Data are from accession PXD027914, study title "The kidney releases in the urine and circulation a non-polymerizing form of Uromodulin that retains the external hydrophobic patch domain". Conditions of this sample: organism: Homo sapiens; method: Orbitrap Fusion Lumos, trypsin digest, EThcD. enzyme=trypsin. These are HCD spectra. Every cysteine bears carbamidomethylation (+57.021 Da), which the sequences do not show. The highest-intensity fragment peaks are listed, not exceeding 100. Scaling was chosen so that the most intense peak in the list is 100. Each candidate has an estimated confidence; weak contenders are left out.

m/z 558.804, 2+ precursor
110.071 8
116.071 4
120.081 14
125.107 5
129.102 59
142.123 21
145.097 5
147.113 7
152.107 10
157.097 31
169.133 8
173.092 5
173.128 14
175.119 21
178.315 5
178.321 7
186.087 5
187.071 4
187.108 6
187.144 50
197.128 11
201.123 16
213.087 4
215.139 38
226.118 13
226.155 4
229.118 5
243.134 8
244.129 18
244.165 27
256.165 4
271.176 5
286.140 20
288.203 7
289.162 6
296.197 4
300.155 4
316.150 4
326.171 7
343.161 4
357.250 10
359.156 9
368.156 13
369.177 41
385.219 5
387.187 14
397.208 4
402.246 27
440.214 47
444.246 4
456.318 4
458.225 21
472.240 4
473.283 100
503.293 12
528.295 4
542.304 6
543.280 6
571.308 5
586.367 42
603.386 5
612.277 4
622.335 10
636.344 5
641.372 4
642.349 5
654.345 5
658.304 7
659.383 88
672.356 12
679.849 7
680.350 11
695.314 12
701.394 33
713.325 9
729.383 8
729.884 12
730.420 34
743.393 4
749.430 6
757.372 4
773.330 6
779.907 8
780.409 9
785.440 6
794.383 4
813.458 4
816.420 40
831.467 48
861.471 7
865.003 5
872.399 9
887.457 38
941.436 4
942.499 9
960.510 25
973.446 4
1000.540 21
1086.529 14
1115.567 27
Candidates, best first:
* (+43.01)-LETAVGTLNR 90%
Mods: carbamylation on the N-terminus
Molecular formula: C46H81N15O17
Theoretical neutral mass: 1115.5935 Da
Bonds covered: 8 of 9
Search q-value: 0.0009
Precursor neutral mass: 1115.593 Da
Order taken from the database: V5-G6
Identified fragments:
659.383  y(6)
129.102  a(1)
831.467  y(8)
440.214  b(4)-H2O
369.177  b(3)-H2O
730.420  y(7)
157.097  b(1)
402.246  y(3)
960.510  y(9)
458.225  b(4)
175.119  y(1)
286.140  b(2)
387.187  b(3)
503.293  y(4)
542.304  y(5)-H2O
289.162  y(2)
385.219  y(3)-NH3
641.372  y(6)-H2O
813.458  y(8)-H2O